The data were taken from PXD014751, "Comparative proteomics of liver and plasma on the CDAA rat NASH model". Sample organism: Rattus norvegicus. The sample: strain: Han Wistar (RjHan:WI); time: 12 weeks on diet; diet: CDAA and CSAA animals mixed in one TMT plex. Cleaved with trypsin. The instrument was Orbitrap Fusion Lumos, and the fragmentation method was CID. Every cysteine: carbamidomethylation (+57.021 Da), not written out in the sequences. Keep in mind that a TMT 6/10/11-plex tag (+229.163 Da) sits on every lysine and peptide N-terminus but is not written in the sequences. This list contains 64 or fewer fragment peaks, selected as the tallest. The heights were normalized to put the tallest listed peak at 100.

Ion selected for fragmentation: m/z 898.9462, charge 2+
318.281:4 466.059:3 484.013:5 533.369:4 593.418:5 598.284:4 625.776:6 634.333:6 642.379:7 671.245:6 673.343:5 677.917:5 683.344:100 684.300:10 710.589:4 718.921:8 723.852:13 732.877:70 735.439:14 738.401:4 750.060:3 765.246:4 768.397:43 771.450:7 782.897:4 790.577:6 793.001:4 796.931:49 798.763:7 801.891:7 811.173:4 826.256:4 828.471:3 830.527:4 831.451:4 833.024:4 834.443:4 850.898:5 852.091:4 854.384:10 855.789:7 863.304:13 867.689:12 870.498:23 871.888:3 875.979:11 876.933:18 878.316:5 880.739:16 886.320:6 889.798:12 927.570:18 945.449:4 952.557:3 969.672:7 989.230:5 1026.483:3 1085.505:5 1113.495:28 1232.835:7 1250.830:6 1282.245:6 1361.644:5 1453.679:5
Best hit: GQVQEVGWHDVAGW
Assignment confidence: 99%
Other possibilities: none found
Precursor mass error: -3.7 ppm
Matched intensity: 36%
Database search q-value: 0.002
Specificity: one end was not made by the enzyme
Stretches of unproven order: G1-Q4, G7-D10, G13-W14
Peak identities: 642.38 b4, 683.34 b10^2, 732.88 b11^2, 768.40 b12^2, 870.50 b6, 1026.48 y9